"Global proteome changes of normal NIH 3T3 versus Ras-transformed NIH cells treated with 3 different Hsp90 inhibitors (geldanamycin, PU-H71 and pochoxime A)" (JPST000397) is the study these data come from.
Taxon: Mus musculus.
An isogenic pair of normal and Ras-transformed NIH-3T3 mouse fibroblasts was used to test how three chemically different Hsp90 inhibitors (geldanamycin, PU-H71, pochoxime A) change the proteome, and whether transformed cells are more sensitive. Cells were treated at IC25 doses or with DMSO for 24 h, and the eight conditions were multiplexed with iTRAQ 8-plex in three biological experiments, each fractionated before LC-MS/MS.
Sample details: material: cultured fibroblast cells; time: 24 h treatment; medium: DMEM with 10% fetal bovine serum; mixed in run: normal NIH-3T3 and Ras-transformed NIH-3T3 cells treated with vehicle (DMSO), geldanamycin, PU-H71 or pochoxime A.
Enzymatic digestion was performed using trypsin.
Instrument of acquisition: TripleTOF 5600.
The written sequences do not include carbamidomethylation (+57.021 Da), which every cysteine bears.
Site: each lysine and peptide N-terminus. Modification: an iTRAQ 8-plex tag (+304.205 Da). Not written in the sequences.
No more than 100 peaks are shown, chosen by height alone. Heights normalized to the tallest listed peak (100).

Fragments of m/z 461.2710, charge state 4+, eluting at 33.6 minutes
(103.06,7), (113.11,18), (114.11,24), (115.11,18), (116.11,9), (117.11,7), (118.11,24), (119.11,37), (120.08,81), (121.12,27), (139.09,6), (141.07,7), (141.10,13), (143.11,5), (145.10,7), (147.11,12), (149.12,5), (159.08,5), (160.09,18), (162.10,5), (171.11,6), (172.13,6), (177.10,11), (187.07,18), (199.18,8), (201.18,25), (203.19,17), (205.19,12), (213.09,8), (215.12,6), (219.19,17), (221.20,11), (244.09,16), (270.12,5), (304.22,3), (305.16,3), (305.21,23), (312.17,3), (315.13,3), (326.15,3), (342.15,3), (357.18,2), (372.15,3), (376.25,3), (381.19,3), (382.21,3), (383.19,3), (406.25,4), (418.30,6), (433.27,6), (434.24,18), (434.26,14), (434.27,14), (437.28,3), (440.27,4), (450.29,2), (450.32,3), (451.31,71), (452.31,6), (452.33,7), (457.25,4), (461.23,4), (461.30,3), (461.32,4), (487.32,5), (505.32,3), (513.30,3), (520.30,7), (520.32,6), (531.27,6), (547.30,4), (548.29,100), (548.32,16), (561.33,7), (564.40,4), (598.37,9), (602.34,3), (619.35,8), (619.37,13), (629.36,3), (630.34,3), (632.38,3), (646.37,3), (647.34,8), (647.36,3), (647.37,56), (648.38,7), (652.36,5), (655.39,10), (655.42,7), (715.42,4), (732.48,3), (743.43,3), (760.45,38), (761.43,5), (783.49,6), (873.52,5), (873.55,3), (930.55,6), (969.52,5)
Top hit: ENVLIGEGAGFK [0.99]
Mass error: +2.2 ppm
Intensity explained: 50%
Protein match: Medium-chain specific acyl-CoA dehydrogenase, mitochondrial (Acadm, P45952)
Measured neutral mass: 1841.055 Da
Order not shown by the fragments: E7-A9
Explained peaks:
mz,ion
113.11,reporter ion
114.11,reporter ion
115.11,reporter ion
116.11,reporter ion
117.11,reporter ion
118.11,reporter ion
119.11,reporter ion
121.12,reporter ion
244.09,GEG internal
305.21,intact tag
357.18,IGEG internal
406.25,a1
434.26,b1
451.31,y1
520.30,a2
531.27,b2-NH3
548.29,b2
598.37,y2
619.37,a3
629.36,b3-H2O
630.34,b3-NH3
647.37,b3
655.42,y3
743.43,b4-NH3
760.45,b4
873.52,b5
930.55,b6
969.52,y7